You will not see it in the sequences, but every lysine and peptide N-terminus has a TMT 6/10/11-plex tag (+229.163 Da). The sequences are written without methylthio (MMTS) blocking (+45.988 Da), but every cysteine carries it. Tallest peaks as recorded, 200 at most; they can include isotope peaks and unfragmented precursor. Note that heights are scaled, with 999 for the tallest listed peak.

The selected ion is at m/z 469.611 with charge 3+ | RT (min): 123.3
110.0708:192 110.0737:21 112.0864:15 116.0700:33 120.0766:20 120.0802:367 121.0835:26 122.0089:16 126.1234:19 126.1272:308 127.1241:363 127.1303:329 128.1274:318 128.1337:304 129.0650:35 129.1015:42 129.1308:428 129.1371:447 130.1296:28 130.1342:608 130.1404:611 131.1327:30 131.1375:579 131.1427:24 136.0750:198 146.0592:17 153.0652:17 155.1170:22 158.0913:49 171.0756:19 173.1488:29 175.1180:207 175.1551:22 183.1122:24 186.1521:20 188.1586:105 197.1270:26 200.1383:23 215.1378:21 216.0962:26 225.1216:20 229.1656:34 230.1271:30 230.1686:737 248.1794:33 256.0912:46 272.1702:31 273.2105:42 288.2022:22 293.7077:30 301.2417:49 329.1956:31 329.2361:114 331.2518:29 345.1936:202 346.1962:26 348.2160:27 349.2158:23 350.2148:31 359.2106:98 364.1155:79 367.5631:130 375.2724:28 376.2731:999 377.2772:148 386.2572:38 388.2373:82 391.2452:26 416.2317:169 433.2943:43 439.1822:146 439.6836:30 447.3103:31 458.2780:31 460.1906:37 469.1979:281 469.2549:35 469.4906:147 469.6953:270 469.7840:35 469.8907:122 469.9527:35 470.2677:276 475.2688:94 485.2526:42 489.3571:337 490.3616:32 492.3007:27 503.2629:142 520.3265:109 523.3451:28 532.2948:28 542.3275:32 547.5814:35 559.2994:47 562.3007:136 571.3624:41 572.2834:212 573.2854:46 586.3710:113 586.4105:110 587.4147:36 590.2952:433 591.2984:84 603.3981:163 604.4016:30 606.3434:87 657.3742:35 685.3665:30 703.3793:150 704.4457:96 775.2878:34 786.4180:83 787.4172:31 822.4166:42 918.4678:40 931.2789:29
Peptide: DASSLTNLK, 99%
Chemical formula: C55[13C]8H109N13[15N]2O20
Calculated mass: 1405.8182 Da
Share of listed intensity explained: 66%
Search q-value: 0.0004
Residues whose order the peaks leave open: none
Fragment assignments: [(126.1234, "reporter ion"), (126.1272, "reporter ion"), (127.1241, "reporter ion"), (127.1303, "reporter ion"), (128.1274, "reporter ion"), (128.1337, "reporter ion"), (129.1308, "reporter ion"), (129.1371, "reporter ion"), (130.1296, "reporter ion"), (130.1342, "reporter ion"), (130.1404, "reporter ion"), (131.1327, "reporter ion"), (131.1375, "reporter ion"), (131.1427, "reporter ion"), (197.1270, "internal-LT-H2O"), (215.1378, "internal-LT"), (216.0962, "internal-TN"), (230.1686, "tag ion"), (345.1936, "b1"), (346.1962, "b1 isotope"), (376.2731, "y1"), (377.2772, "y1 isotope"), (388.2373, "a2"), (416.2317, "b2"), (475.2688, "a3"), (485.2526, "b3-H2O"), (489.3571, "y2"), (490.3616, "y2 isotope"), (503.2629, "b3"), (562.3007, "a4"), (572.2834, "b4-H2O"), (573.2854, "b4-H2O isotope"), (586.3710, "y3-NH3"), (590.2952, "b4"), (591.2984, "b4 isotope"), (603.3981, "y3"), (604.4016, "y3 isotope"), (685.3665, "b5-H2O"), (703.3793, "b5"), (704.4457, "y4"), (786.4180, "b6-H2O"), (787.4172, "b6-H2O isotope"), (918.4678, "b7")]

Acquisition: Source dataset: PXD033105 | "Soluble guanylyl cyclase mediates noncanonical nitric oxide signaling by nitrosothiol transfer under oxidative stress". Organisms in this study: Mus musculus and Rattus norvegicus. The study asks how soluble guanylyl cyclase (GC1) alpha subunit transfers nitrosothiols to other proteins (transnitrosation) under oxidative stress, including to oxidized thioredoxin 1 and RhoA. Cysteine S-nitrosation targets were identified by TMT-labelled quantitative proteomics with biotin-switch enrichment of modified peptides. Digestion was done with trypsin. Which instrument? Q Exactive HF.